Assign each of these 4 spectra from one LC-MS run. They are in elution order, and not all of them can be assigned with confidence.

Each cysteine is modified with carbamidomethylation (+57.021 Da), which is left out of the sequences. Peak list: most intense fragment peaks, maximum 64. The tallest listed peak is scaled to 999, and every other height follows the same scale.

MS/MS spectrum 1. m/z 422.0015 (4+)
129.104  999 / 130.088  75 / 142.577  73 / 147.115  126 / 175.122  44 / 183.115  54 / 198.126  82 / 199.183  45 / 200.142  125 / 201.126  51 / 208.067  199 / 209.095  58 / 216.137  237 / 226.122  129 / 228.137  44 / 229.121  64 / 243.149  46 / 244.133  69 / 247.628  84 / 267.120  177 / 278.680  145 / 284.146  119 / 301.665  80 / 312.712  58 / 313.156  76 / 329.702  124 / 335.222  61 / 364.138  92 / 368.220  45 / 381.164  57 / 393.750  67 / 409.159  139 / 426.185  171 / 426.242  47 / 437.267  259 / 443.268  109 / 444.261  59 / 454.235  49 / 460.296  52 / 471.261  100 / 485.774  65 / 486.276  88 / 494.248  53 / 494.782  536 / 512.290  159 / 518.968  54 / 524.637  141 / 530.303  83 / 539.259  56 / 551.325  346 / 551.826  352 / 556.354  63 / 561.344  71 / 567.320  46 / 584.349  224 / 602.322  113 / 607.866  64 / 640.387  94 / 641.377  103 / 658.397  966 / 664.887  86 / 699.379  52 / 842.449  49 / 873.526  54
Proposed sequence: VKKNILDSKPTANKK selected as M+1 (55%); VKKN[Deamidated]ILDSKPTANKK (35%)
Peak identities (best match): y1-H2O (129.104); y6 (658.397); y9(2+) (494.782); y10(2+) iso1 (551.826); y10(2+) (551.325); y8(2+) (437.267); int(PTANK) (512.290); y1 (147.115); y6(2+) (329.702); y4-NH3 (443.268); y6-H2O (640.387); y9-H2O(2+) iso1 (486.276); y12(2+) (664.887); y1-NH3 (130.088); y5 (561.344); y7(2+) (393.750); y9-H2O(2+) (485.774); y11(2+) (607.866); y8 (873.526); y4 (460.296)

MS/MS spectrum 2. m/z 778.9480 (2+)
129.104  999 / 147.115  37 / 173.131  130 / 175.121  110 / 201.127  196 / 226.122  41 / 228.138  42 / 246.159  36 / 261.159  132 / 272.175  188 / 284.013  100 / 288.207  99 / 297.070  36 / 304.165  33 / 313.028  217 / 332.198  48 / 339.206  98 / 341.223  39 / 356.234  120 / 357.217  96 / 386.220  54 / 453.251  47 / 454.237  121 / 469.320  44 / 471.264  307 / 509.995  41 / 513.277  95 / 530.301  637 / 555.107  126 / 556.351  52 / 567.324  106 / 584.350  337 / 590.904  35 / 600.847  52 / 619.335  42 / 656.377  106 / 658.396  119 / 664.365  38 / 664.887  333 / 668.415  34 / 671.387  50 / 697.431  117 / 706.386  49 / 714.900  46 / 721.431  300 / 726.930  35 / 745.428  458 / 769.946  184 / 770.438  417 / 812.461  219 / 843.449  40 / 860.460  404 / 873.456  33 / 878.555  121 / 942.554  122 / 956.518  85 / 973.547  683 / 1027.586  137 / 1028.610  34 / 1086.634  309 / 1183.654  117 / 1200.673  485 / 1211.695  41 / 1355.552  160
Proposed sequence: VKKNILDSKPTANK selected as M+1 (90%)
Peak identities: y1-H2O (129.104); y9 (973.547); y5 (530.301); y11 (1200.673); y7 (745.428); y8 (860.460); y12(2+) (664.887); y10 (1086.634); y2 (261.159); int(KNI) (356.234); y6 (658.396); y11-NH3 (1183.654); y12-NH3(2+) (656.377); y5-NH3 (513.277); y9-NH3 (956.518); y11(2+) (600.847); y3 (332.198); int(KNIL) (469.320); int(NI) (228.138); int(NIL) (341.223); y1 (147.115)

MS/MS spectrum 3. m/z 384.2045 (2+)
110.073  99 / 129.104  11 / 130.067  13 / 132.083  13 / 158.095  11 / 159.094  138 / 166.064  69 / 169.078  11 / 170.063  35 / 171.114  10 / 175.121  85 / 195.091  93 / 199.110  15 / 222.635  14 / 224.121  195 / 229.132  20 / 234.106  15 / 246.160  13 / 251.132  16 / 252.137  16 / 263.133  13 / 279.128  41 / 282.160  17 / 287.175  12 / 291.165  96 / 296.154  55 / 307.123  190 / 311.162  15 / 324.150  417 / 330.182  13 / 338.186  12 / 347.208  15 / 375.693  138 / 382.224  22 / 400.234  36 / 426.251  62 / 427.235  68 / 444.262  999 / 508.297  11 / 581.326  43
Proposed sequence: WHPTAR (99%)
Peak identities: y4 (444.262); b2 (324.150); imm(W) (159.094); prec-NH3(2+) (375.693); imm(H) (110.073); y5(2+) (291.165); y1 (175.121); y4-NH3 (427.235); y4-H2O (426.251); a2 (296.154); y5 (581.326); y2-NH3 (229.132); y5-H2O(2+) (282.160); int(PT) (199.110); y3 (347.208); y4(2+) (222.635); y2 (246.160); y3-NH3 (330.182); y1-NH3 (158.095); int(PT-CO) (171.114)

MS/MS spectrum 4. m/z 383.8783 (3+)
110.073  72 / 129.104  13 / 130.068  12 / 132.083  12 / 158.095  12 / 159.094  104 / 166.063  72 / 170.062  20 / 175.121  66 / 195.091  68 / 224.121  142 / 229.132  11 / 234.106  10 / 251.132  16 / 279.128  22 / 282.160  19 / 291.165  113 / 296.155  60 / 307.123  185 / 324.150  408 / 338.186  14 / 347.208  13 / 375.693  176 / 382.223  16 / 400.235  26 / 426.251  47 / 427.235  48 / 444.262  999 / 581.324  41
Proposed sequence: [Acetyl]-GIVAWHPTAR (90%)
Peak identities: y4 (444.262); int(WH) (324.150); y6-NH3(2+) (375.693); y5(2+) (291.165); imm(W) (159.094); imm(H) (110.073); y1 (175.121); int(WH-CO) (296.155); y4-NH3 (427.235); y4-H2O (426.251); y5 (581.324); y5-H2O(2+) (282.160); y3 (347.208); y1-NH3 (158.095); y2-NH3 (229.132)

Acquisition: The sample analysed here came from Homo sapiens. Fragmentation | HCD.